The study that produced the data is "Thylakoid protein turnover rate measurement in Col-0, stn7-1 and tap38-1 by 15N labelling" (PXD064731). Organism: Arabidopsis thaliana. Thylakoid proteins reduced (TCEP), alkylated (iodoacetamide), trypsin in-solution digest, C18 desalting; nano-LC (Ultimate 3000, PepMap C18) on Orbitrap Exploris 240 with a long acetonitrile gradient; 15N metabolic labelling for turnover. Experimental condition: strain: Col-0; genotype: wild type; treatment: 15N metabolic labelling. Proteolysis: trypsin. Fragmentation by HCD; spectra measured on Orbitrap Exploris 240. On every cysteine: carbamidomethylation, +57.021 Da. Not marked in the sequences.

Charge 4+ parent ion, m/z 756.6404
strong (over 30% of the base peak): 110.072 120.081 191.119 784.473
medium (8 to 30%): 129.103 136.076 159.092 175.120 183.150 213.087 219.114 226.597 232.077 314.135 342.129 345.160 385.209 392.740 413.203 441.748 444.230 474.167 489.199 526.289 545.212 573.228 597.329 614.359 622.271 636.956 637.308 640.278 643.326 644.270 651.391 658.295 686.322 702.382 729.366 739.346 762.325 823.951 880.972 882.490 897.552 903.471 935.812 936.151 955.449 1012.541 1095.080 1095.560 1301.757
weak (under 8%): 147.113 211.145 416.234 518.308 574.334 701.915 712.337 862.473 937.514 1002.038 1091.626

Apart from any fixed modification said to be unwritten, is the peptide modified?
The answer is no.

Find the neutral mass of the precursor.
The calculation (m/z − 1.00728) × 4 returns 3022.532 Da.

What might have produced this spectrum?
AFPDEFKWELNDETPLGHLPLTNALR (very strong, 99%)

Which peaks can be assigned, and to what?
m/z 784.473: y7
m/z 120.081: F immonium
m/z 191.119: a2
m/z 110.072: H immonium
m/z 651.391: y12²⁺
m/z 936.151: y24³⁺ 13C
m/z 213.087: PD internal
m/z 219.114: b2
m/z 342.129: PDE internal
m/z 1095.080: y19²⁺
m/z 183.150: PL-CO internal
m/z 159.092: W immonium
m/z 175.120: y1
m/z 935.812: y24³⁺
m/z 392.740: y7²⁺
m/z 897.552: y8
m/z 444.230: KWE internal
m/z 823.951: y15²⁺
m/z 489.199: FPDE internal
m/z 903.471: y23³⁺
m/z 880.972: y16²⁺
m/z 211.145: PL internal
m/z 518.308: PLGHL internal
m/z 1002.038: y18²⁺
m/z 701.915: y13²⁺
m/z 937.514: y17²⁺
m/z 574.334: y5